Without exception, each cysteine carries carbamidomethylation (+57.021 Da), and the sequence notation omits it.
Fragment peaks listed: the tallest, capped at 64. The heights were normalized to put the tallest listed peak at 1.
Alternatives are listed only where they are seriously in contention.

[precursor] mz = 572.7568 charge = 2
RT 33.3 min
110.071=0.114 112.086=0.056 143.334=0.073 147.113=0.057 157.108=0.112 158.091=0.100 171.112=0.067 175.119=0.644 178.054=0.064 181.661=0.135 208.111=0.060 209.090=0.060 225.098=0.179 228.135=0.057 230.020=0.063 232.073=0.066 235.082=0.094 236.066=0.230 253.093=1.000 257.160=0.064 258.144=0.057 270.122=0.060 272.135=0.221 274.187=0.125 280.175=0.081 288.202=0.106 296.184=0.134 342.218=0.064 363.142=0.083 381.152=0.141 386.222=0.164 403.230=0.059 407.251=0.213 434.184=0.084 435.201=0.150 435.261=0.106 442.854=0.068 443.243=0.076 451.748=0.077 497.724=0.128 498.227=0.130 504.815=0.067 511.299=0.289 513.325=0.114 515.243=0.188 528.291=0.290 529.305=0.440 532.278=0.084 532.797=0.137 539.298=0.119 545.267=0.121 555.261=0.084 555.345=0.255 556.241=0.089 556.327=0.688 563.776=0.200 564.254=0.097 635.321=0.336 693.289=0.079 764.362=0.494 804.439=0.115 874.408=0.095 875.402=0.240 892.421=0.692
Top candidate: DHQESLMER
ID confidence: 0.99
Other possibilities: n/a
Modified residues: none
Elemental formula: C45H73N15O18S
Theoretical neutral mass: 1143.4979 Da
Precursor error: +1.0 ppm
Precursor neutral mass: 1143.499 Da
Order not shown by the fragments: S5-L6, M7-E8
Ion assignments:
110.071=0.114 [immonium H] 112.086=0.056 [immonium R-NH3] 143.334=0.073 [n/a] 147.113=0.057 [n/a] 157.108=0.112 [y1-H2O] 158.091=0.100 [y1-NH3] 171.112=0.067 [n/a] 175.119=0.644 [y1] 178.054=0.064 [n/a] 181.661=0.135 [n/a] 208.111=0.060 [n/a] 209.090=0.060 [n/a] 225.098=0.179 [a2] 228.135=0.057 [n/a] 230.020=0.063 [n/a] 232.073=0.066 [n/a] 235.082=0.094 [b2-H2O] 236.066=0.230 [n/a] 253.093=1.000 [b2] 257.160=0.064 [n/a] 258.144=0.057 [n/a] 270.122=0.060 [n/a] 272.135=0.221 [n/a] 274.187=0.125 [n/a] 280.175=0.081 [n/a] 288.202=0.106 [n/a] 296.184=0.134 [n/a] 342.218=0.064 [n/a] 363.142=0.083 [b3-H2O] 381.152=0.141 [b3] 386.222=0.164 [n/a] 403.230=0.059 [n/a] 407.251=0.213 [n/a] 434.184=0.084 [n/a] 435.201=0.150 [y3] 435.261=0.106 [n/a] 442.854=0.068 [n/a] 443.243=0.076 [n/a] 451.748=0.077 [n/a] 497.724=0.128 [n/a] 498.227=0.130 [n/a] 504.815=0.067 [n/a] 511.299=0.289 [n/a] 513.325=0.114 [n/a] 515.243=0.188 [y8++] 528.291=0.290 [n/a] 529.305=0.440 [n/a] 532.278=0.084 [n/a] 532.797=0.137 [n/a] 539.298=0.119 [n/a] 545.267=0.121 [n/a] 555.261=0.084 [n/a] 555.345=0.255 [n/a] 556.241=0.089 [n/a] 556.327=0.688 [n/a] 563.776=0.200 [n/a] 564.254=0.097 [n/a] 635.321=0.336 [y5] 693.289=0.079 [b6-NH3] 764.362=0.494 [y6] 804.439=0.115 [n/a] 874.408=0.095 [y7-H2O] 875.402=0.240 [y7-NH3] 892.421=0.692 [y7]

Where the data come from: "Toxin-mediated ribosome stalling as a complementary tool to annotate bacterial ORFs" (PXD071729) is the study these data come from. The sample under study is from Mycobacterium tuberculosis H37Rv. For digestion, trypsin was used. The spectra were recorded on Orbitrap Eclipse.